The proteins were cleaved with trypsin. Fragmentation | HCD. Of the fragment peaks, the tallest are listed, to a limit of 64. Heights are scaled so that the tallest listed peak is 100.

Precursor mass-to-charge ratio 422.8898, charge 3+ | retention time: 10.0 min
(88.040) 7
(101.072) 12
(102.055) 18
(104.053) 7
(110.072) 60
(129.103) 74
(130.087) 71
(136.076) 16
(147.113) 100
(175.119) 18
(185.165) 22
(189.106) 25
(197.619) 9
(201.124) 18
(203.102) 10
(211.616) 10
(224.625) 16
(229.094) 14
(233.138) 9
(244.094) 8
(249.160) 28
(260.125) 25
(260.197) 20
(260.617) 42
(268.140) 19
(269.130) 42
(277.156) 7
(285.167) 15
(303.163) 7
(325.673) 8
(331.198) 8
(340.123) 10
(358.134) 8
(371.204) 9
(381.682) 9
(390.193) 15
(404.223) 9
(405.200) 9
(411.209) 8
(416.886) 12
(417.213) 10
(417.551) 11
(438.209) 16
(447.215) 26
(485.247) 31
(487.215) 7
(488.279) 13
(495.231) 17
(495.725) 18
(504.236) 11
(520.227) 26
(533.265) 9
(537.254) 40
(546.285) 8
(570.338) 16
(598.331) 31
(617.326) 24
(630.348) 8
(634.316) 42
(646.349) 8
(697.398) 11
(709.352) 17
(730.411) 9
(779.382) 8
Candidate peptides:
1) QRHDLENNLK (confidence 0.99)
PTMs: none | Elemental formula: C52H87N19O18 | Monoisotopic mass: 1265.6476 Da | Precursor neutral mass: 1265.648 Da | Residues whose order the peaks leave open: Q1-R2
Explained peaks:
m/z 147.11: y1
m/z 260.20: y2
m/z 488.28: y4
m/z 617.33: y5
m/z 730.41: y6
m/z 285.17: b2
m/z 211.62: b3++
m/z 537.25: b4
m/z 269.13: b4++
m/z 325.67: b5++
m/z 779.38: b6
m/z 390.19: b6++
m/z 447.22: b7++
m/z 504.24: b8++
m/z 129.10: y1-H2O
m/z 130.09: y1-NH3
m/z 268.14: b2-NH3
m/z 405.20: b3-NH3
m/z 203.10: b3-NH3++
m/z 520.23: b4-NH3
m/z 260.13: b4-H2O++
m/z 260.62: b4-NH3++
m/z 381.68: b6-NH3++
m/z 438.21: b7-H2O++
m/z 495.23: b8-H2O++
m/z 495.73: b8-NH3++
m/z 101.07: a1
m/z 416.89: precursor-H2O+++
m/z 417.21: precursor-NH3+++
m/z 229.09: internal-NN
m/z 244.09: internal-EN
m/z 340.12: internal-ENN-H2O
m/z 358.13: internal-ENN
m/z 88.04: immonium D
m/z 102.06: immonium E
m/z 110.07: immonium H
m/z 417.55: precursor-NH3+++ 13C